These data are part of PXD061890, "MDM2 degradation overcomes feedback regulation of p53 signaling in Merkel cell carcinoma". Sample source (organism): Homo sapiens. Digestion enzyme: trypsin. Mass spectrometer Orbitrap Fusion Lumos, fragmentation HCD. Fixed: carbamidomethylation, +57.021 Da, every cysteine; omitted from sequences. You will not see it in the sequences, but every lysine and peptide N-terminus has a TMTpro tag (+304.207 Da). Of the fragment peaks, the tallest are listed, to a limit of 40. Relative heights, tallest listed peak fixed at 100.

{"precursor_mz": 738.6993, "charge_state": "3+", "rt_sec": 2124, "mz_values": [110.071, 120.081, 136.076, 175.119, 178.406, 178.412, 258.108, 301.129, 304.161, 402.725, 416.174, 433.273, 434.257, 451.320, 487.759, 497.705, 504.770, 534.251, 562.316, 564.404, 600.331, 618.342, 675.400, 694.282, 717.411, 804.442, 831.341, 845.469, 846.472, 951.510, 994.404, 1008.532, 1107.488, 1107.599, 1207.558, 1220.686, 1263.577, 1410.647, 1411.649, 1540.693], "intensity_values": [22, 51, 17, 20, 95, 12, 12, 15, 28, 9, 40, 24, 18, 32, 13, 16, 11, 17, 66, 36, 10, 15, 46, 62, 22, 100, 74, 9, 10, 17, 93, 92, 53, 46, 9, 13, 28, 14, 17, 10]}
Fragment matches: 175.119: y1; 304.161: y2; 534.251: y4; 694.282: y5; 831.341: y6; 416.174: y6++; 994.404: y7; 497.705: y7++; 1107.488: y8; 1263.577: y10; 1410.647: y11; 433.273: b1; 562.316: b2; 675.400: b3; 804.442: b4; 951.510: b5; 1008.532: b6; 1107.599: b7; 1220.686: b8; 301.129: int YH; 110.071: imm(H); 120.081: imm(F); 136.076: imm(Y); 1411.649: y11 isotope
Proposed peptide: QELEFGVIYHCTEER
Estimated probability: 99%
Mods: only the fixed ones; Elemental formula: C91[13C]7H149N23[15N]2O31S; Precursor mass error: +0.6 ppm; Explained intensity: 75%; Cleavages seen: 13 of 14; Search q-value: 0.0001; Protein match: Inositol monophosphatase 2 (IMPA2, O14732); Position in protein: 126-140; Organism: Homo sapiens; Residues the ladder does not order: T12-E13